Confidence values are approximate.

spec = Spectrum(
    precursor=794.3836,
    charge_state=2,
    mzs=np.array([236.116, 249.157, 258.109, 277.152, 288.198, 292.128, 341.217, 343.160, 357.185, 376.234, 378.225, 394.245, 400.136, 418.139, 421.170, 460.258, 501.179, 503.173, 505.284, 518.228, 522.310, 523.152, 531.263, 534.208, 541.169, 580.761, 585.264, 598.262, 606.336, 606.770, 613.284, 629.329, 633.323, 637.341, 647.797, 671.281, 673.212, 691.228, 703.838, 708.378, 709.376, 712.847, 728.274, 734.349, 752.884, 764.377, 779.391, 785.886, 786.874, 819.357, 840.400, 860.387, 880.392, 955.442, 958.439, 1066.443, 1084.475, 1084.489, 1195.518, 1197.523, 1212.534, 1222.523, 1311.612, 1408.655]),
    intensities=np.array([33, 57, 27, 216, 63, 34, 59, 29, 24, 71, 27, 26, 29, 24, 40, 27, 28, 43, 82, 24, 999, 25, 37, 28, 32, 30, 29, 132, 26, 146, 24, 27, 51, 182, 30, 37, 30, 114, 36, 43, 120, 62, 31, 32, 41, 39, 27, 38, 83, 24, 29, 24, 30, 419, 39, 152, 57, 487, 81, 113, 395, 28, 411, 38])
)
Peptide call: YLVQEC[+57.0215]SADPHLR (99%)
Modified residues: carbamidomethylation on C6; Mass error: +1.0 ppm; Explained intensity: 72%; Cleavages seen: 9 of 12; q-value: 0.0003; Neutral mass: 1586.753 Da
Explained peaks: y4 (522.31) | y9 (1084.49) | y8 (955.44) | y11 (1311.61) | y10 (1212.53) | b2 (277.15) | y5 (637.34) | b9 (1066.44) | y10++ (606.77) | y10-NH3++ (598.26) | y4-NH3 (505.28) | y10-NH3 (1195.52) | y2 (288.20) | y12++ (712.85) | internal LVQ (341.22) | a2 (249.16) | b5 (633.32) | y6 (708.38) | y12-H2O++ (703.84) | y11-NH3++ (647.80) | b7 (880.39) | internal QE (258.11) | internal QEC[+57.0215] (418.14)

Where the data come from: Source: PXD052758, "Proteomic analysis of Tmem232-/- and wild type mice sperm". The biological material was derived from Mus musculus. Sample details: material: sperm from caudal epididymis; time: 8 weeks old; multiplexed genotypes: Tmem232 knockout and wild type. Digestion was done with trypsin. The data come from timsTOF Pro. Peaks come from MaxQuant's processed lists, in which most multiply charged fragments are given as 1+.